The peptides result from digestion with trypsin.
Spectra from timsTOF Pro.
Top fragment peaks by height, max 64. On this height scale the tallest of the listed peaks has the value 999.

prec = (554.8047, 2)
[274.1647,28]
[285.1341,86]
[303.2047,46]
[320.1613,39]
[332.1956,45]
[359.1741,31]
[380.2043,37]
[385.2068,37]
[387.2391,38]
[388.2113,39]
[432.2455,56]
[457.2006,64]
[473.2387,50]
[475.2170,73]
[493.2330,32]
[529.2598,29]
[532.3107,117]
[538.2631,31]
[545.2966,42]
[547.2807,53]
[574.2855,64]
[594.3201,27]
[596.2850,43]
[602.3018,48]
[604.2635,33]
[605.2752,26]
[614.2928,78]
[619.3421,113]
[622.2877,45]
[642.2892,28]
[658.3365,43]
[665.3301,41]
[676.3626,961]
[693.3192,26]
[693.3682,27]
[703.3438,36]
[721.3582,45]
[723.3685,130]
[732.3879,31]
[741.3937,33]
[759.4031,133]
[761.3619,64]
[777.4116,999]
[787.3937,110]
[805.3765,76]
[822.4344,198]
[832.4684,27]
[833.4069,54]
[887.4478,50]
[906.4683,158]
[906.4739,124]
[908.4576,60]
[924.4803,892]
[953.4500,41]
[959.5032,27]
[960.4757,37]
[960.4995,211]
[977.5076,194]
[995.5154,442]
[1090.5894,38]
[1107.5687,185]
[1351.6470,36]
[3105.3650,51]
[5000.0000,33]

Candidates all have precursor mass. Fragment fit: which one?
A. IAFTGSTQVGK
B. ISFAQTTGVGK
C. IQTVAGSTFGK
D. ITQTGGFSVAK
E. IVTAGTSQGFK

A, namely IAFTGSTQVGK. Matched b and y ion counts: 8 for A, 3 for B, 1 for C, 1 for D and 1 for E.

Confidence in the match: 99%
What each peak is: 303.2047: y(3) | 320.1613: internal AFT | 332.1956: b(3) | 380.2043: y(8)-H2O^2+ | 532.3107: y(5) | 619.3421: y(6) | 676.3626: y(7) | 759.4031: y(8)-H2O | 777.4116: y(8) | 906.4683: y(9)-H2O | 924.4803: y(9) | 977.5076: y(10)-H2O | 995.5154: y(10)